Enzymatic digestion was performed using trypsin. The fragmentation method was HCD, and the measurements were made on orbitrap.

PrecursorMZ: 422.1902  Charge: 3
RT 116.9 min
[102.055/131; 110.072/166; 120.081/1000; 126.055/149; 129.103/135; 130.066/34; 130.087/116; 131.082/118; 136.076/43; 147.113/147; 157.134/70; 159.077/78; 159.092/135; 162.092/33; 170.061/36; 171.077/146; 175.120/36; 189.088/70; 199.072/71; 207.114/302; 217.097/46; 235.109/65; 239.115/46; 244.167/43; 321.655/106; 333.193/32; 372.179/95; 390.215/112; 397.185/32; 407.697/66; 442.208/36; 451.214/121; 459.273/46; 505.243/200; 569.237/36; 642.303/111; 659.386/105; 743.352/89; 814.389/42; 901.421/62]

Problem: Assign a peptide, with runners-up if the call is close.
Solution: ESFSATHN(+0.98)GWK
P(correct): 99%
Also possible: none close

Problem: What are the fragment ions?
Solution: 120.081 is imm. F; 207.114 is SF-CO internal; 505.243 is y4; 110.072 is imm. H; 147.113 is y1; 129.103 is y1-H2O; 159.092 is imm. W; 102.055 is a1; 451.214 is y8^2; 131.082 is SA-CO internal; 130.087 is y1-NH3; 390.215 is y3; 642.303 is y5; 321.655 is y5^2; 372.179 is y6^2; 743.352 is y6; 159.077 is SA internal; 199.072 is b2-H2O; 189.088 is a2; 407.697 is y7^2; 235.109 is SF internal; 901.421 is y8; 217.097 is SF-H2O internal; 239.115 is TH internal; 814.389 is y7; 442.208 is y8-H2O^2; 397.185 is SATH internal; 333.193 is y2

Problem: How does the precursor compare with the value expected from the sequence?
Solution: The m/z should be 422.1913 in theory, so the error is -2.6 ppm.

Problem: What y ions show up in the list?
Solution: y1, y2, y3, y4, y5, y6, y7 and y8.